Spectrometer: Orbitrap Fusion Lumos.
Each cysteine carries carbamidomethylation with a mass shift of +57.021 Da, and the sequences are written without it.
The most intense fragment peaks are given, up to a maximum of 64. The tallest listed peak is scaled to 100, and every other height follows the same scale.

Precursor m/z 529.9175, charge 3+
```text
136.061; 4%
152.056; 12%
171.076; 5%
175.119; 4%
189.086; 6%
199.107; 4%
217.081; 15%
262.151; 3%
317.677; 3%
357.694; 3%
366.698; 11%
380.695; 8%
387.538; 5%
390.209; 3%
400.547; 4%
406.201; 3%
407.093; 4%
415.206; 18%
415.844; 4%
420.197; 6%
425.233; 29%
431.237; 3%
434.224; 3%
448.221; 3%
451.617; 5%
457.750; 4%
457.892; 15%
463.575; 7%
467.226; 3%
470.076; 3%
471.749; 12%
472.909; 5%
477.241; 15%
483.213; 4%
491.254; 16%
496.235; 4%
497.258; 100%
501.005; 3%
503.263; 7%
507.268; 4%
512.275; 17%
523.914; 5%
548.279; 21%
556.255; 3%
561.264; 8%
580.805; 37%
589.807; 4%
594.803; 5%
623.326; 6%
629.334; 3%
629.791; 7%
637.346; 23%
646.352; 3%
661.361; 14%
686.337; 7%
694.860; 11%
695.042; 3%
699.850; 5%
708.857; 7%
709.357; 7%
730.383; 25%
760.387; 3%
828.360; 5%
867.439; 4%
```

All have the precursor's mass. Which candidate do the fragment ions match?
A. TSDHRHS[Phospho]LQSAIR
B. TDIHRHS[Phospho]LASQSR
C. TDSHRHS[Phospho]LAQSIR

Candidate B, TDIHRHS[Phospho]LASQSR. Matched b and y ions stand at 3 for A, 17 for B and 4 for C.

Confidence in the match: 99%
Peak labels:
175.12: y1
189.09: a2
217.08: b2
262.15: y2
380.70: b6^2
390.21: y3
415.21: b7-H3PO4^2
420.20: y10^3
434.22: y8-H3PO4^2
457.89: y11^3
467.23: b4
471.75: b8-H3PO4^2
477.24: y4
483.21: y8^2
496.24: y12^3
497.26: precursor-H3PO4^3
507.27: b9-H3PO4^2
512.28: y9-H3PO4^2
523.91: precursor-H2O^3
548.28: y5
556.26: b9^2
561.26: y9^2
580.81: y10-H3PO4^2
623.33: b5
629.79: y10^2
637.35: y11-H3PO4^2
661.36: y6
686.34: y11^2
694.86: y12-H3PO4^2
730.38: y7-H3PO4
760.39: b6
828.36: y7
867.44: y8-H3PO4